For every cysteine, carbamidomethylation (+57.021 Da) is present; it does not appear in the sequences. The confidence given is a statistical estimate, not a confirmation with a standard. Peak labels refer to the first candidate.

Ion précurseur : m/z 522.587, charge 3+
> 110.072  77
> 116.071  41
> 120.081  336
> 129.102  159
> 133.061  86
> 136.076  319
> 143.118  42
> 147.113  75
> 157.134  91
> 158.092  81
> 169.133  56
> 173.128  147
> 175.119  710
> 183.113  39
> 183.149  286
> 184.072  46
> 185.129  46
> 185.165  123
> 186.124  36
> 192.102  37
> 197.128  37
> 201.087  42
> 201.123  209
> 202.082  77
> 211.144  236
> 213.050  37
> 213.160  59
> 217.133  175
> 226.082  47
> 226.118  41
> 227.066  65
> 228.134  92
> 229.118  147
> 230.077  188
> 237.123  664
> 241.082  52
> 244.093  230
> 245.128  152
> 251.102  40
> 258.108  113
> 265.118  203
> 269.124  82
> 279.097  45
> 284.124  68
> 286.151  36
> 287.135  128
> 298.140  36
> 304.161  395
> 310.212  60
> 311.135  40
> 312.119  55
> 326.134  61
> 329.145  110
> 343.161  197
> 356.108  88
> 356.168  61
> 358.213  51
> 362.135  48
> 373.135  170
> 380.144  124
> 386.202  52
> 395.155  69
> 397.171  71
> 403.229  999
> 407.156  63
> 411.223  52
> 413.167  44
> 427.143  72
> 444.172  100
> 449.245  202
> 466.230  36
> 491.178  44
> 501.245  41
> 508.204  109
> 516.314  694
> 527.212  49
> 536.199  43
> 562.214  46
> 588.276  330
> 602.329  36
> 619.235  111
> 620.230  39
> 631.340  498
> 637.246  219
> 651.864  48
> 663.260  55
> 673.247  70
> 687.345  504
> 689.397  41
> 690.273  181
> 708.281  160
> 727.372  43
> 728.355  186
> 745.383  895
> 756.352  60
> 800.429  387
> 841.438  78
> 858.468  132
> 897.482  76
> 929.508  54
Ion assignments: 403.229 (y3), 745.383 (y6), 175.119 (y1), 516.314 (y4), 237.123 (a2), 631.340 (y5), 304.161 (y2), 136.076 (imm(Y)), 244.093 (internal DQ), 637.246 (b5), 201.123 (internal DL-CO), 265.118 (b2), 343.161 (internal IND), 230.077 (internal ND), 728.355 (y6-NH3), 690.273 (b6-H2O), 373.135 (internal DQE), 708.281 (b6), 229.118 (internal DL), 858.468 (y7), 287.135 (y2-NH3), 380.144 (b3), 185.165 (internal LV-CO), 258.108 (internal QE), 619.235 (b5-H2O), 329.145 (internal QEA), 508.204 (b4), 444.172 (internal DQEA), 228.134 (internal IN), 157.134 (internal AI-CO), 158.092 (y1-NH3), 841.438 (y7-NH3), 202.082 (internal ND-CO), 407.156 (internal YDQ), 213.160 (internal LV), 929.508 (y8), 386.202 (y3-NH3), 362.135 (b3-H2O), 185.129 (internal AI), 279.097 (internal YD), 491.178 (b4-NH3), 536.199 (internal YDQE), 727.372 (y6-H2O), 201.087 (internal EA), 251.102 (internal YD-CO), 311.135 (internal QEA-H2O), 286.151 (y2-H2O)
Suggested sequence: TYDQEAINDLVER
Match confidence: 0.99
Matched intensity: 64% | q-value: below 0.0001

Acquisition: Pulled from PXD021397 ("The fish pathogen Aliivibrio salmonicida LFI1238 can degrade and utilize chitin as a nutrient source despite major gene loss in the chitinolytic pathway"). The sample was obtained from Aliivibrio salmonicida LFI1238. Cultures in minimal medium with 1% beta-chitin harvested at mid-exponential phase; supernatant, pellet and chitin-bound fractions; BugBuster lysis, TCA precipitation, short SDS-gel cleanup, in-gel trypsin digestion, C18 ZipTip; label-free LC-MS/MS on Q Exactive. The sample: strain: LFI1238; medium: minimal medium with 1% beta-chitin as sole carbon source; time: mid-exponential phase. Protein digestion was performed with trypsin. Acquisition details: instrument Q Exactive, fragmentation HCD.